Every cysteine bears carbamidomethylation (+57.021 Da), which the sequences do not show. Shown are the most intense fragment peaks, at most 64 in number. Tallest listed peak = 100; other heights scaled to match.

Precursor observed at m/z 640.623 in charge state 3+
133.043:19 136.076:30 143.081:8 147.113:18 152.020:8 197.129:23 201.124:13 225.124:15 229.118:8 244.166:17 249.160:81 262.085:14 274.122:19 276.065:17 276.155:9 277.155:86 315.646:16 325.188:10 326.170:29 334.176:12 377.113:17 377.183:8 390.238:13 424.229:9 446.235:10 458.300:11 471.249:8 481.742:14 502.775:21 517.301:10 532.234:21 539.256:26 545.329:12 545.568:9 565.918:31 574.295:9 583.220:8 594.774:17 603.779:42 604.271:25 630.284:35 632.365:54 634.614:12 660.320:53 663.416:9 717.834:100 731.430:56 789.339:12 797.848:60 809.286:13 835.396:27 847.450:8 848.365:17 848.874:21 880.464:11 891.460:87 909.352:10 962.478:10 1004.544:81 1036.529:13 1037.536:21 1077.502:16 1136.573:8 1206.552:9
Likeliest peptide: [-17.0265]-QLTCDLEDDSDKLQEK - near certain, 99%
Modifications: cyclisation to pyroglutamate on the N-terminus; Chemical formula: C78H126N20O34S; Intensity explained: 41%; Bond coverage: 11 of 15; Protein match: MAX gene-associated protein (MGA, Q8IWI9); Observed mass: 1918.847 Da; Order taken from the database: Q1-L2, S10-K12, L13-Q14
Annotation: [(133.043, "imm C(cam)"), (147.113, "y(1)"), (197.129, "a(2)"), (225.124, "b(2)"), (276.155, "y(2)"), (326.170, "b(3)"), (377.113, "internal-TCD"), (424.229, "y(7)^2"), (481.742, "y(8)^2"), (517.301, "y(4)"), (532.234, "y(13)^3"), (539.256, "y(9)^2"), (565.918, "y(14)^3"), (583.220, "b(5)-H2O"), (594.774, "y(10)-H2O^2"), (603.779, "y(10)^2"), (634.614, "prec-H2O^3"), (660.320, "y(11)^2"), (717.834, "y(12)^2"), (789.339, "y(13)-NH3^2"), (797.848, "y(13)^2"), (847.450, "y(7)"), (848.365, "y(14)^2"), (848.874, "y(14)^2+i"), (962.478, "y(8)"), (1077.502, "y(9)"), (1206.552, "y(10)")]

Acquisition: Organism of origin: Homo sapiens. Conditions of this sample: strain: U2OS; treatment: hydroxyurea; time: 24 h; extract: His10-SUMO-2 conjugate purification (denaturing). Digestion enzyme: trypsin. The method of fragmentation was HCD.